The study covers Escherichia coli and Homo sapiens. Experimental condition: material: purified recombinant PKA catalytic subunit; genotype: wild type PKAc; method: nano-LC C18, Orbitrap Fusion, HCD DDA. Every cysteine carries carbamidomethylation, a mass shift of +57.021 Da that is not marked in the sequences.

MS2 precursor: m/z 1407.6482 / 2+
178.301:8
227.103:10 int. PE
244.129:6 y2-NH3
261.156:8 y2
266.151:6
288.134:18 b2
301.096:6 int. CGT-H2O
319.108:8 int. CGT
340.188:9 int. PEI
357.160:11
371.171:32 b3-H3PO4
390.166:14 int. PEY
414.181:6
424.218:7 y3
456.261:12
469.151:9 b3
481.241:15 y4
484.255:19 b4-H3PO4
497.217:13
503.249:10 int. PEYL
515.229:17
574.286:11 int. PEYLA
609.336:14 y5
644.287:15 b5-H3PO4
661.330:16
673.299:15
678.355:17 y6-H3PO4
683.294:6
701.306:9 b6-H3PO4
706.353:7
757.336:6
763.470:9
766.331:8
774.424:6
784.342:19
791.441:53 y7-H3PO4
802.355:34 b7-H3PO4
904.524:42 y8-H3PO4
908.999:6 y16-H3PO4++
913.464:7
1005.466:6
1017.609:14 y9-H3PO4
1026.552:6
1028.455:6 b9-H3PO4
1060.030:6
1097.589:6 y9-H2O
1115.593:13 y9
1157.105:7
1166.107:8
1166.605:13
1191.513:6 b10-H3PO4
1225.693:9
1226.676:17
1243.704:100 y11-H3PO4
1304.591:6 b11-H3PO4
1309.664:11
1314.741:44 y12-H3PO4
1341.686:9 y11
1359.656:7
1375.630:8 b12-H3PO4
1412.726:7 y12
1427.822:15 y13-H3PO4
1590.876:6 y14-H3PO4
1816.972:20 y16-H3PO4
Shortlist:
1. TWT[+79.9663]LCGTPEYLAPEIILS[+79.9663]KGYNK	0.85
2. TWTLCGT[+79.9663]PEYLAPEIILS[+79.9663]KGYNK	0.10
The site of the modification is ambiguous.
Modifications: phosphorylation on T3 and phosphorylation on S18 | Mass error: +1.1 ppm | Explained intensity: 71% | Measured neutral mass: 2813.282 Da